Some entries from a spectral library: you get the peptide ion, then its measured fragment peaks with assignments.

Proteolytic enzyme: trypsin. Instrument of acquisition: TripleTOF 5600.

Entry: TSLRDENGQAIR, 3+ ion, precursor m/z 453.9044
110.071 | 468 / 130.087 | 213 / 161.096 | 317 /
164.118 | 340 / 209.136 | 999 / 237.133 | 999 /
288.201 | 277 (y2) / 290.166 | 489 / 359.241 | 340 (y3) /
417.928 | 191 / 432.258 | 191 / 527.302 | 128 (y5-NH3) /
529.762 | 128 (y9 2+) / 544.322 | 468 (y5) / 569.285 | 128 /
573.299 | 191 (b5) / 577.801 | 276 (y10-NH3 2+) / 586.316 | 336 (y10 2+) /
601.325 | 128 / 621.319 | 461 (y11-NH3 2+) / 629.837 | 337 (y11 2+) /
674.352 | 128 (a6) / 702.352 | 208 (b6) / 719.366 | 129 /
772.345 | 213 / 773.379 | 145 / 855.385 | 191 (b8-H2O) /
867.452 | 149 / 873.382 | 145 / 884.425 | 272 (y8-H2O) /
906.423 | 278 / 1177.551 | 145
ID confidence: firm

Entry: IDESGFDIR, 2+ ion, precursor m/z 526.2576
155.083 | 112 / 158.096 | 113 / 175.117 | 341 (y1) /
183.113 | 224 / 199.072 | 113 / 201.122 | 280 (a2) /
229.119 | 565 (b2) / 241.073 | 112 / 260.667 | 127 /
271.174 | 224 (y2-NH3) / 288.202 | 999 (y2) / 316.106 | 112 /
316.179 | 168 / 317.169 | 112 / 320.124 | 168 (int. GFD) /
358.167 | 112 (b3) / 359.157 | 127 / 403.242 | 168 /
435.241 | 113 / 445.172 | 112 / 481.211 | 112 /
536.294 | 113 / 550.298 | 224 (y4) / 585.335 | 127 /
607.320 | 429 (y5) / 612.334 | 168 / 676.340 | 112 (y6-H2O) /
694.336 | 397 / 694.363 | 565 (y6) / 737.344 | 169 /
782.430 | 113 / 805.372 | 184 (y7-H2O) / 806.414 | 114 /
815.376 | 113 / 823.381 | 582 (y7) / 823.411 | 559 /
851.389 | 183 / 852.369 | 183 / 938.428 | 739 (y8) /
938.456 | 453
ID confidence: firm

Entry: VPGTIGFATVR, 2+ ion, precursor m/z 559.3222
159.110 | 86 / 175.124 | 86 / 197.126 | 171 (b2) /
210.105 | 86 / 238.122 | 129 / 256.126 | 171 /
276.140 | 129 / 341.210 | 129 / 351.195 | 129 /
432.228 | 140 / 468.276 | 183 (b5) / 500.777 | 171 (y10-H2O 2+) /
509.791 | 609 (y10 2+) / 532.328 | 140 / 547.284 | 86 /
550.328 | 86 (parent-H2O 2+) / 557.329 | 86 / 593.341 | 269 (y5) /
632.358 | 86 (y6-H2O) / 650.332 | 129 / 650.363 | 999 (y6) /
703.370 | 86 / 763.451 | 555 (y7) / 864.499 | 257 (y8) /
903.523 | 214 / 921.492 | 230 / 921.525 | 433 (y9) /
921.551 | 429 / 922.512 | 301 / 1018.573 | 215 (y10)
ID confidence: firm

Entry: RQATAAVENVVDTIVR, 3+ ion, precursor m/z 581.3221
102.053 | 54 / 175.118 | 71 (y1) / 226.081 | 112 /
229.115 | 50 / 257.162 | 55 (y2-NH3) / 274.182 | 56 /
274.194 | 61 / 300.170 | 53 (b6 2+) / 349.698 | 51 (b7 2+) /
379.201 | 51 / 387.268 | 55 (y3) / 457.256 | 59 (b4) /
488.319 | 341 (y4) / 506.786 | 53 / 520.781 | 210 (b10 2+) /
528.286 | 208 (b5) / 571.332 | 171 (a6) / 599.326 | 726 (b6) /
603.346 | 530 (y5) / 670.380 | 73 / 670.411 | 130 /
698.396 | 485 (b7) / 702.415 | 999 (y6) / 703.396 | 50 /
703.440 | 73 / 799.459 | 76 / 801.477 | 173 (y7) /
801.502 | 75 / 827.429 | 236 (b8) / 827.454 | 264 /
898.512 | 50 (y8-NH3) / 915.510 | 73 / 915.534 | 56 (y8) /
915.556 | 65 / 916.527 | 93 / 941.480 | 539 (b9) /
941.517 | 62 / 1040.539 | 75 (b10) / 1044.577 | 75 (y9) /
2187.206 | 141
ID confidence: firm